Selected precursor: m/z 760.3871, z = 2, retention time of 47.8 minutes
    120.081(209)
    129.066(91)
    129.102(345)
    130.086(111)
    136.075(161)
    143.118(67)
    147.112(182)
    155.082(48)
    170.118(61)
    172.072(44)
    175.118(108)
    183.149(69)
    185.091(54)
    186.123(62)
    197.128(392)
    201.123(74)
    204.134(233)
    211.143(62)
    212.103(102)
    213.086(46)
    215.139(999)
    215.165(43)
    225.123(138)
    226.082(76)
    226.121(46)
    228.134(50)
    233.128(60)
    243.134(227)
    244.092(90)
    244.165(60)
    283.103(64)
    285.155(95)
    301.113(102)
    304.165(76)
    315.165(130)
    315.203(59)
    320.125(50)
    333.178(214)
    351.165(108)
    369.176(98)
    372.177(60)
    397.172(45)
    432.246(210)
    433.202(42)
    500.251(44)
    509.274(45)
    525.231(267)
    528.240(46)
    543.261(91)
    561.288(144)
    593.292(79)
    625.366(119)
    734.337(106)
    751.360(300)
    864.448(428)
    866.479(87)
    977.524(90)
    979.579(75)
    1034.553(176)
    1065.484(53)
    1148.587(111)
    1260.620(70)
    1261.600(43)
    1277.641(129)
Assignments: 147.112 y1 | 204.134 y2 | 333.178 y3 | 432.246 y4 | 561.288 y5 | 751.360 y6 | 864.448 y7 | 977.524 y8 | 1034.553 y9 | 1148.587 y10 | 1277.641 y11 | 243.134 b2 | 372.177 b3 | 129.102 y1-H2O | 130.086 y1-NH3 | 186.123 y2-H2O | 315.165 y3-H2O | 734.337 y6-NH3 | 1260.620 y11-NH3 | 225.123 b2-H2O | 525.231 b5-H2O | 215.139 a2 | 172.072 NG internal | 226.082 EN-H2O internal | 244.092 EN internal | 283.103 ENG-H2O internal | 285.155 NGI internal | 301.113 ENG internal | 304.165 LW(kyn) internal | 320.125 W(kyn)E internal
Match: EIENGILW(kyn)EVEGK
Confidence: 90%
Runners-up: none
PTMs: oxidation to kynurenine on W8; Mass error: +2.0 ppm; Matched intensity: 65%; Cleavages seen: 11 of 12; Observed mass: 1518.760 Da; Residues the ladder does not order: E1-I2

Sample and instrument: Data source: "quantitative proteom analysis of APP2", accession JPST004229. Source organism: Arabidopsis thaliana. Peptides were produced with trypsin as the protease. The fragmentation method was HCD, and the measurements were made on Orbitrap Exploris 480.